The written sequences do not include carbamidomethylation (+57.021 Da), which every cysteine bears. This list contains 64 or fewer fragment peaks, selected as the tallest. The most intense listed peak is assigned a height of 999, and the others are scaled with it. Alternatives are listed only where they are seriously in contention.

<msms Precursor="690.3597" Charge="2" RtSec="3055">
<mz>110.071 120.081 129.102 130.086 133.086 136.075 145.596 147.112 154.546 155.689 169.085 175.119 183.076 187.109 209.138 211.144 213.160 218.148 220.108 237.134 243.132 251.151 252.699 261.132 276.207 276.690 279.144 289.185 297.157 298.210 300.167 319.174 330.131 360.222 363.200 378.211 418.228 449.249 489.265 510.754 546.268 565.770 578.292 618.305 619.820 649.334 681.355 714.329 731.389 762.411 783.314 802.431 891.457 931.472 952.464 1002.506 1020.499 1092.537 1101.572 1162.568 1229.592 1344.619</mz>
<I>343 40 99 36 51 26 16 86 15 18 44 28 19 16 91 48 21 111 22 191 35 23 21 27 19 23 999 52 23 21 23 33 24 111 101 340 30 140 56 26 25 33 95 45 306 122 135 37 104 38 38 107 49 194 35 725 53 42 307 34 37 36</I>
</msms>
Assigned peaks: y1 +K = 147.11, y2 +A = 218.15, y3 +A = 289.19, y4 +A = 360.22, y5 +E = 489.27, y6 +E = 618.31, y7 +L = 731.39, y8 +A = 802.43, y9 +E = 931.47, y10 +A = 1002.51, y11 +V = 1101.57, y12^2 +H = 619.82, b2 +[Acetyl]-VH = 279.14, b3 +V = 378.21, b4 +A = 449.25, b5 +E = 578.29, b6 +A = 649.33, b7 +L = 762.41, b8 +E = 891.46, b9 +E = 1020.50, b9^2 = 510.75, b10^2 +A = 546.27, b11 +A = 1162.57, y1-H2O = 129.10, y1-NH3 = 130.09, b2-H2O = 261.13, a2 = 251.15, precursor-H2O^2 = 681.36, int(HV-CO) = 209.14, int(HV) = 237.13, int(LE) = 243.13, imm(H) = 110.07
Putative peptide: [Acetyl]-VHVAEALEEAAAK
ID confidence: confident, 99%
Mods: acetylation on the N-terminus
Theoretical neutral mass: 1378.7092 Da
Mass error: -3.2 ppm
Explained intensity: 84%
Source protein: DNA-binding protein REPIN1 (REPIN1, Q9BWE0)
Position in protein: 198-210

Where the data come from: Organism(s): Homo sapiens. Digestion: trypsin. Fragmentation = HCD.